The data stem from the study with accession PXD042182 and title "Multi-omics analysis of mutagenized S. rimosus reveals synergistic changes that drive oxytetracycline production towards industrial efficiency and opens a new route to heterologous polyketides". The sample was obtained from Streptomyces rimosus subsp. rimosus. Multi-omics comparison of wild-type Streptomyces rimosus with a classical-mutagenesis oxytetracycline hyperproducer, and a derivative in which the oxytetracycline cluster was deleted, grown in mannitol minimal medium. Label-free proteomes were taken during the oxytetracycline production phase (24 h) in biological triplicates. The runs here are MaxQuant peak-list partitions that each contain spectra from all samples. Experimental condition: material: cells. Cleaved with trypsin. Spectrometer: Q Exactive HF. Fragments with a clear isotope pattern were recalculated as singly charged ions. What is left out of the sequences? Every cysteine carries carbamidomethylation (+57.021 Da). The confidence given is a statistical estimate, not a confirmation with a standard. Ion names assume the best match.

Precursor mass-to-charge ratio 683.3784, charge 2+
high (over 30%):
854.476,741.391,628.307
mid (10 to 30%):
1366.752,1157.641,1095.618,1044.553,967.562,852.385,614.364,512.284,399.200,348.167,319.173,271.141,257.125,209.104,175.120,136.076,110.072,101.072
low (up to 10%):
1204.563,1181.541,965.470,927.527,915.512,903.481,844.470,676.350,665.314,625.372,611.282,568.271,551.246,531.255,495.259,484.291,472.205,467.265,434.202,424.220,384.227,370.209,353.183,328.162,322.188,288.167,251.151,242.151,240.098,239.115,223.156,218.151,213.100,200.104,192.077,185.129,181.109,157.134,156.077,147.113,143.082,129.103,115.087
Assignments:
y(1) +R 175.120
y(3) +SG 319.173
y(4) +D 434.202
y(5) +P 531.255
y(6) +P 628.307
y(7) +L 741.391
y(8) +I 854.476
y(9) +I 967.562
y(10) +Q 1095.618
b(2) +AA 143.082
b(3) +Q 271.141
b(4) +Q 399.200
b(5) +I 512.284
b(6) +I 625.372
y(6)-NH3 611.282
b(5)-NH3 495.259
a(2) 115.087
a(5) 484.291
internal AQ 200.104
internal QI 242.151
internal QQ 257.125
internal AQQ 328.162
internal QQI 370.209
Q immonium 101.072
ID: AAQQIILPPDSGR (0.99)
PTMs: none
Molecular formula: C59H100N18O19
Explained intensity: 57%
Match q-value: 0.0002
From protein: Tyrocidine synthase 3 (tycC3, A0ABY3YY77)
Protein positions: 3185-3197